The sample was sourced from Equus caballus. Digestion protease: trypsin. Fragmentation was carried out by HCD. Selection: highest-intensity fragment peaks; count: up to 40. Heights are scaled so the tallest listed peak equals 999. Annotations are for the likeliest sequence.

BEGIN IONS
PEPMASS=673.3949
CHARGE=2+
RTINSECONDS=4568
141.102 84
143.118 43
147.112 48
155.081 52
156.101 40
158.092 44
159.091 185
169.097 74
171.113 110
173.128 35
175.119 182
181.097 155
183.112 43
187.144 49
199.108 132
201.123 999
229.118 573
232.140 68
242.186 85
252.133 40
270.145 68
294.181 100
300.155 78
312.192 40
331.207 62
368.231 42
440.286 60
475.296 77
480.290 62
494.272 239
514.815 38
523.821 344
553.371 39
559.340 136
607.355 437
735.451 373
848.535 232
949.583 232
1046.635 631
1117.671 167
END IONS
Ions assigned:
internal-AP-CO	141.102
y_1-NH3	158.092
internal-AP	169.097
internal-PT-CO	171.113
y_1	175.119
internal-PT-H2O	181.097
internal-PT	199.108
a_2	201.123
b_2	229.118
y_2	232.140
internal-LK	242.186
internal-APT-H2O	252.133
internal-APT	270.145
internal-PTL-H2O	294.181
b_3	300.155
internal-PTL	312.192
y_3	331.207
y_6 2+	368.231
internal-PTLK	440.286
y_8 2+	475.296
y_4	494.272
y_9-H2O 2+	514.815
y_9 2+	523.821
internal-PTLKL	553.371
y_10 2+	559.340
y_5	607.355
y_6	735.451
y_7	848.535
y_8	949.583
y_9	1046.635
y_10	1117.671
Best candidate: DIAPTLKLYVGR
Conf.: 99%
Mods: none
Elemental formula: C62H104N16O17
Monoisotopic mass: 1344.7765 Da
Bonds covered: 10 of 11
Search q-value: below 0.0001
Protein: Haptoglobin (LOC100067869, F6XWM5)
Measured neutral mass: 1344.775 Da
Stretches of unproven order: D1-I2